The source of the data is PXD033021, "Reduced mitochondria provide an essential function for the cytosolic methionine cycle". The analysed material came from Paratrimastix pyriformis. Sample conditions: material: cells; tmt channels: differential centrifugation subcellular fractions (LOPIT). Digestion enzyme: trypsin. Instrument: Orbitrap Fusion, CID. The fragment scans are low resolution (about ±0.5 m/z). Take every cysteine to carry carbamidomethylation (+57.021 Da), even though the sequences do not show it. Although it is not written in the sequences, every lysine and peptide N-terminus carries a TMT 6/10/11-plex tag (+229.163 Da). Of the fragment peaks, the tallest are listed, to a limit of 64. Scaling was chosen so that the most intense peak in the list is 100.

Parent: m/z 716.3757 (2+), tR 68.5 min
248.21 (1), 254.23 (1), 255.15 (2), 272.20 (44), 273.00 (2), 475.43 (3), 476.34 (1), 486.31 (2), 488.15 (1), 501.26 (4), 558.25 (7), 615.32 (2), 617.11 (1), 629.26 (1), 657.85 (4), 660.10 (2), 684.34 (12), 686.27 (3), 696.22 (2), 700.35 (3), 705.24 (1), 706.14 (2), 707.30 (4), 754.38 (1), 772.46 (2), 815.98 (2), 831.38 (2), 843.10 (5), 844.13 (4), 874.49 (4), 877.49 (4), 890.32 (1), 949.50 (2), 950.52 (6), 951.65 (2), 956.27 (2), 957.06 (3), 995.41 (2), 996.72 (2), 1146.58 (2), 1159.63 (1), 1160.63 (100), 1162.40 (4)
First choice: NVDGVYPADPR (about even)
Observed mass: 1430.737 Da
Annotation: 1160.63 (b9); 272.20 (y2); 558.25 (b3); 707.30 (prec-H2O++); 874.49 (y8); 877.49 (b6); 700.35 (y6-H2O); 615.32 (b4)